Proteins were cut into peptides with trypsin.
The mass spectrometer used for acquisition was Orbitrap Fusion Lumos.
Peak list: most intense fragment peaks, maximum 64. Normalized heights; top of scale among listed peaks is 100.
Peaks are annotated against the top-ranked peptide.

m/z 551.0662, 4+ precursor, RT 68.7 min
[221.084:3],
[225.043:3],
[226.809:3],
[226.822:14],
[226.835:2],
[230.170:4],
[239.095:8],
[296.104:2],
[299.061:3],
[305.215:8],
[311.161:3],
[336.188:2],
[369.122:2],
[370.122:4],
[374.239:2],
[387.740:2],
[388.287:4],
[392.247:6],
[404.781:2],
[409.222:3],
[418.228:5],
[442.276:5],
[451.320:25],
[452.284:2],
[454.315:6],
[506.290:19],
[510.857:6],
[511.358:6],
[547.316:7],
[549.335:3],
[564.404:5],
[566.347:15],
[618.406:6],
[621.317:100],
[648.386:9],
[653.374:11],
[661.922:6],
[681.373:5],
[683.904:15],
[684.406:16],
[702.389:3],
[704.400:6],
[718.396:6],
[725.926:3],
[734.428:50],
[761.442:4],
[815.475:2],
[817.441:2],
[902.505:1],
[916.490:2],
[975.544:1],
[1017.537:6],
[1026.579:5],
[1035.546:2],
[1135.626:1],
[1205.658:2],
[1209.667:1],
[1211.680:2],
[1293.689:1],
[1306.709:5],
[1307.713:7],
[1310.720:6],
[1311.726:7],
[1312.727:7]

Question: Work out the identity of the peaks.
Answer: 451.320: y1+ +K[TMTpro]; 566.347: y2+ +D; 653.374: y3+ +S; 1026.579: y6+ +PYL; 648.386: y8++ +LR; 683.904: y9++ +A; 734.428: y10++ +T; 392.247: b1+ +[TMTpro]-S; 506.290: b2+ +N; 621.317: b3+ +D; 718.396: b10++; 817.441: b5-H2O+; 442.276: TALR internal; 305.215: intact tag; 684.406: y9++ isotope

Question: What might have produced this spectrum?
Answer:
1. [TMTpro]-SNDITALRPYLSDK[TMTpro] - firm